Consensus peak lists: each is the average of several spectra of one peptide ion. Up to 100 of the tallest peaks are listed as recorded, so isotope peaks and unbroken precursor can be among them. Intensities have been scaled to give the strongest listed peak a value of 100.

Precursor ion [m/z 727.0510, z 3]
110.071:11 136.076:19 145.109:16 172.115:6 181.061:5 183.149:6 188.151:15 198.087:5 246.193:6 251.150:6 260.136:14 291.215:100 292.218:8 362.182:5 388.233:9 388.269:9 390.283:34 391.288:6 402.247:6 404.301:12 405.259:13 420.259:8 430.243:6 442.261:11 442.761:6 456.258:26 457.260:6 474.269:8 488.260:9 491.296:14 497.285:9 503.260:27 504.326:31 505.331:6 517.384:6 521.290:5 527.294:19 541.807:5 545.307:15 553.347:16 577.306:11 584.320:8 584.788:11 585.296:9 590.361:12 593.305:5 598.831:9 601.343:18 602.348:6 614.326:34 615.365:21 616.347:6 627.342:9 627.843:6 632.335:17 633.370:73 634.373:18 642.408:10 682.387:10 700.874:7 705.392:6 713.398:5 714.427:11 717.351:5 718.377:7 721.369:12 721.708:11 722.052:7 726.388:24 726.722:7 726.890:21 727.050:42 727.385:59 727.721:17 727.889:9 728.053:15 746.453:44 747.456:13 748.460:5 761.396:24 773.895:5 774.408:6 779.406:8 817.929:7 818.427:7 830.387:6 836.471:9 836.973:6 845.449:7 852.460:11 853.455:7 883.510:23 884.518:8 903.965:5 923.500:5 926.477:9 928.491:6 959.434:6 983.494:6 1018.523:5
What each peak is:
291.215: y1 +K[iTRAQ4plex]
390.283: y2 +V
504.326: y3 +N
633.370: y4 +E
746.453: y5 +I
883.510: y6 +H
442.261: y6++
541.807: y8++ +AQ
598.831: y9++ +N
627.342: y10++ +G
700.874: y11++ +F
774.408: y12++ +F
817.929: y13++ +S
903.965: y15++ +TA
260.136: b1 +[iTRAQ4plex]-D
474.269: b3 +LT
545.307: b4 +A
632.335: b5 +S
779.406: b6 +F
926.477: b7 +F
983.494: b8 +G
717.351: b12++
773.895: b13++ +I
615.365: y4-H2O
616.347: y4-NH3
497.285: y7-H2O++
456.258: b3-H2O
527.294: b4-H2O
614.326: b5-H2O
761.396: b6-H2O
721.369: prec-NH3+++
727.050: prec+++
251.150: int HI
110.071: imm(H)
145.109: intact tag
292.218: y1 iso1
391.288: y2 iso1
442.761: y6++ iso1
457.260: b3-H2O iso1
505.331: y3 iso1
627.843: y10++ iso1
634.373: y4 iso1
721.708: prec-NH3+++ iso1
722.052: prec-NH3+++ iso2
727.385: prec+++ iso1
727.721: prec+++ iso2
728.053: prec+++ iso3
747.456: y5 iso1
748.460: y5 iso2
818.427: y13++ iso1
884.518: y6 iso1
Candidate peptides:
1. [iTRAQ4plex]-DLTASFFGNAQHIENVK[iTRAQ4plex] | 99%
Modifications: an iTRAQ 4-plex tag on the N-terminus and an iTRAQ 4-plex tag on K17; Molecular formula: C92[13C]6H151N25[15N]2O29; Backbone bonds with an ion: 15 of 16; Order not fixed by the main ion series: A10-Q11

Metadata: The sample analysed here came from Plasmodium falciparum. The method of fragmentation was HCD.